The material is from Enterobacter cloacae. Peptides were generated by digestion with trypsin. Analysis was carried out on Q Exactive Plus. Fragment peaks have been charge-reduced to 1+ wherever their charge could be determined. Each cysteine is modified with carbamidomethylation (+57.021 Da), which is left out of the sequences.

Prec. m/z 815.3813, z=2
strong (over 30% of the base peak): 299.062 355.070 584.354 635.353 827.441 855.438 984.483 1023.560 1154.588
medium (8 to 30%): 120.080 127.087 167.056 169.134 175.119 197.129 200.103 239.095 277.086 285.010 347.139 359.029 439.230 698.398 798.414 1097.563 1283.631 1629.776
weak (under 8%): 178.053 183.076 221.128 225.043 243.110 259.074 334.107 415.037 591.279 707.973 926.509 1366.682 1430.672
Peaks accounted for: 175.119 y1, 183.076 b2-NH3, 200.103 b2, 334.107 int M(ox)EG, 347.139 b3, 439.230 y3, 635.353 y5, 798.414 y6, 855.438 y7, 984.483 y8, 1097.563 y9, 1154.588 y10, 1283.631 y11, 1430.672 y12
Proposed sequence: AQM(ox)EGLEGYPVYTR (0.99)
PTMs: oxidation on M3 | Elemental formula: C71H108N18O24S | Monoisotopic mass: 1628.7505 Da | Explained intensity: 38% | Bonds covered: 10 of 13 | Neutral mass: 1628.748 Da | Stretches of unproven order: A1-Q2, P10-V11, Y12-T13